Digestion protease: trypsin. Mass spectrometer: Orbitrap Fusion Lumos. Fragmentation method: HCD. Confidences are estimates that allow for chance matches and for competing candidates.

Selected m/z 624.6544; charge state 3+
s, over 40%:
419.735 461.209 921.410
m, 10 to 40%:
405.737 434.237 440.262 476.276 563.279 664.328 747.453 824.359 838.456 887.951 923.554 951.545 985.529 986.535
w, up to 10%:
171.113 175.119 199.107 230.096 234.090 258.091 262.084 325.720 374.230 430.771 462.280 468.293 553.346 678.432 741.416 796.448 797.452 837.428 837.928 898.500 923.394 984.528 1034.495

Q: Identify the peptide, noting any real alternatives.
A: PTIRPIC[+57.0215]LPC[+57.0215]TEGTTR
Conf.: 99%

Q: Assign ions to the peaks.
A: y8 = 921.41; y8^2 = 461.21; b7^2 = 419.74; b8 = 951.55; b7 = 838.46; y6 = 664.33; y7 = 824.36; a8 = 923.55; y4 = 434.24; y15^2 = 887.95; y5 = 563.28; b8^2 = 476.28; y14^2 isotope = 837.93; internal PC[+57.0215] = 258.09; b6 = 678.43; y14^2 = 837.43; internal PC[+57.0215]-CO = 230.10; internal C[+57.0215]T-CO = 234.09; y9 = 1034.50; a2 = 171.11; b4 = 468.29; internal C[+57.0215]T = 262.08; y1 = 175.12; b2 = 199.11